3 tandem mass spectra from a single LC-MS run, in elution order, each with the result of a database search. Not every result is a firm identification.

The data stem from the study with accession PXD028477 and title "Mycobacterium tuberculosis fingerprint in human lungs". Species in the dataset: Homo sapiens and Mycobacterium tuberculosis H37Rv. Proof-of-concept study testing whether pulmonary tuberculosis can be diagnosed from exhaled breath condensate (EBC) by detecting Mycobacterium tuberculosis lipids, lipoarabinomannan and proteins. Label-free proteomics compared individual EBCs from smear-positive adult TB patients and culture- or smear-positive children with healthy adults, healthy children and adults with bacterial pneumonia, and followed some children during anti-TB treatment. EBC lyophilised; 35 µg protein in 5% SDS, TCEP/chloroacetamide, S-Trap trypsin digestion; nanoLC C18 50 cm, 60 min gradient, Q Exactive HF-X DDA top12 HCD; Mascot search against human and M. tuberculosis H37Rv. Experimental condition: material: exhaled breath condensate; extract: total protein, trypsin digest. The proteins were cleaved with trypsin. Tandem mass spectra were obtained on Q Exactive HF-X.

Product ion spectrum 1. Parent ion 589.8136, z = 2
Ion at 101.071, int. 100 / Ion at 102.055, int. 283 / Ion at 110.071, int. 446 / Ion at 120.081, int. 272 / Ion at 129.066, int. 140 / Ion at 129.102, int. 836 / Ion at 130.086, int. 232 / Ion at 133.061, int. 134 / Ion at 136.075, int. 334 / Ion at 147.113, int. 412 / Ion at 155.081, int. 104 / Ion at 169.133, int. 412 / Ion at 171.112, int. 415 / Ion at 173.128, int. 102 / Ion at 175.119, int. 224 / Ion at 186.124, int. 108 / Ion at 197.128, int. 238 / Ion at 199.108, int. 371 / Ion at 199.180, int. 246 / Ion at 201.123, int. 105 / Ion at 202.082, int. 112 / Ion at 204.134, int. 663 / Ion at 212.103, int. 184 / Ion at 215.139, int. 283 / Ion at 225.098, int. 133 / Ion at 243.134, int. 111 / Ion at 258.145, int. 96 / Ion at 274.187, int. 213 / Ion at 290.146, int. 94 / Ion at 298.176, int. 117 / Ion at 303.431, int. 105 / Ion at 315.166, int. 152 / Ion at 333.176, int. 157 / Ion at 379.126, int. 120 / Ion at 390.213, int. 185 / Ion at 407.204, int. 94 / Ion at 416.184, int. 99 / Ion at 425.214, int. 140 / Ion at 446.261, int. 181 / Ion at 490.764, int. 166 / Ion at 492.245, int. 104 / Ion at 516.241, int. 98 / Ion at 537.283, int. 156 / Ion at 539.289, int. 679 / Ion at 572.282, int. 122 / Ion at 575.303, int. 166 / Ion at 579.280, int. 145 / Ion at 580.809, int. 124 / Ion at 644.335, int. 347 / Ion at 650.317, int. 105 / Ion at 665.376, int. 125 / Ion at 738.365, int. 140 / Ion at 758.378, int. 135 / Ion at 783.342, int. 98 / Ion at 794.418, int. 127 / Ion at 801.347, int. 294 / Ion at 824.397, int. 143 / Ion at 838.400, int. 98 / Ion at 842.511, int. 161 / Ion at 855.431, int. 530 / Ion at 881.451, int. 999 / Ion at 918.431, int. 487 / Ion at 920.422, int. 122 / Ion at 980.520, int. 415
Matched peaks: none
Match: unknown

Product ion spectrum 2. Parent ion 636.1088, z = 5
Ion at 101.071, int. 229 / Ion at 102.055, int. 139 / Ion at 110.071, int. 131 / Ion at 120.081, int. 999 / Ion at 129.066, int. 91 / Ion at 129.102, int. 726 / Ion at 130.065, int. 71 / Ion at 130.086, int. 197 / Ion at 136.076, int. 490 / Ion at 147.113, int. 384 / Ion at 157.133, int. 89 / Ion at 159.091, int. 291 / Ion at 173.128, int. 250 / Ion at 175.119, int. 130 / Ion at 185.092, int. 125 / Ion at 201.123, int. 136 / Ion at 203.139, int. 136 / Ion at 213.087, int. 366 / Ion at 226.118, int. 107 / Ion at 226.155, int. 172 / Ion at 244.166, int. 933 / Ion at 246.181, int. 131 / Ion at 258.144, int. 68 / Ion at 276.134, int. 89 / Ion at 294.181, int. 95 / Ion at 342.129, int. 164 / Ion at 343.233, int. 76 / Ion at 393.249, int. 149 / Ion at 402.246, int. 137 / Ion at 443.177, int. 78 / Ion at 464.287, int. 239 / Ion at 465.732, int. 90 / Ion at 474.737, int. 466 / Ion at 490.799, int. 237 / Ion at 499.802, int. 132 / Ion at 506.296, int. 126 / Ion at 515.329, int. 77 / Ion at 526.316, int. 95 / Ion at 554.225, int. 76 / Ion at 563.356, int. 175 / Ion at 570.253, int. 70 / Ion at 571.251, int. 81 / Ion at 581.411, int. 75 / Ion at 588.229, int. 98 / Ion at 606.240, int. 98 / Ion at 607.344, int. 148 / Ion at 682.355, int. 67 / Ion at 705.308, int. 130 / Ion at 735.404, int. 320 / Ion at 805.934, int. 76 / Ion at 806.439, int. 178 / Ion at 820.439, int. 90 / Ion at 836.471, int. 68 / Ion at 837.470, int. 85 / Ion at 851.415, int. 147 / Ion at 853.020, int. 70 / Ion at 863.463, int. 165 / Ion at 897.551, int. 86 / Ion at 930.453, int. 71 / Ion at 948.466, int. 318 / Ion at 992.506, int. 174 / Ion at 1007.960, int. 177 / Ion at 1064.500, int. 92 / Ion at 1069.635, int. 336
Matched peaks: none
Match: no reliable match

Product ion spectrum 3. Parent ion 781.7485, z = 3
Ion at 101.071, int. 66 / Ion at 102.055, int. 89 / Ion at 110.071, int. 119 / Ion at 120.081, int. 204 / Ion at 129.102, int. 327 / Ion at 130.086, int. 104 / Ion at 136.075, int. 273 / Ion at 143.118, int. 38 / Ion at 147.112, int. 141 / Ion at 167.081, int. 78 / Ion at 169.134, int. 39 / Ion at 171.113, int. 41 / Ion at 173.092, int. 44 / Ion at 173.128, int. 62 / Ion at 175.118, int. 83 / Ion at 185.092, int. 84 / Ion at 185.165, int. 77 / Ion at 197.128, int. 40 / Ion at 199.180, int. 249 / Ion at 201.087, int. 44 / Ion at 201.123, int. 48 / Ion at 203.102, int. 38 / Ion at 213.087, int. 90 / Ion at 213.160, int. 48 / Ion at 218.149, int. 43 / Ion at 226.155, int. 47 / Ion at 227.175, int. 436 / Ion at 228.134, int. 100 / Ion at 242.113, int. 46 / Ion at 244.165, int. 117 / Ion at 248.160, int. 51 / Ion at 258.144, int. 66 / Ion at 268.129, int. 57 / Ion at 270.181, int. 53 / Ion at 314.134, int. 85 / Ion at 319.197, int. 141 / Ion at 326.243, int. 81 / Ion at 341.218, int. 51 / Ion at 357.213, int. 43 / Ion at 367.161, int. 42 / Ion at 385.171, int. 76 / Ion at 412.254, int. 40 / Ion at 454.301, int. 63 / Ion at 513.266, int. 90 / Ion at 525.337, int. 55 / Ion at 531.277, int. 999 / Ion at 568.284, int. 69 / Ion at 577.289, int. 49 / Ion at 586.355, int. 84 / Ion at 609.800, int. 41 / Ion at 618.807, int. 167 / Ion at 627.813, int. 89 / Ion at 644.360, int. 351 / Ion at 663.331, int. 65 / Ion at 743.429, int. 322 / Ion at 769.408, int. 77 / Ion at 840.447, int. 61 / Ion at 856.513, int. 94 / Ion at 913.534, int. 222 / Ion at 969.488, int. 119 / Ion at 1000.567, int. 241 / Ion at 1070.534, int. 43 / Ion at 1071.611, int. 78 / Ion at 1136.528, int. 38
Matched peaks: none
Match: unassigned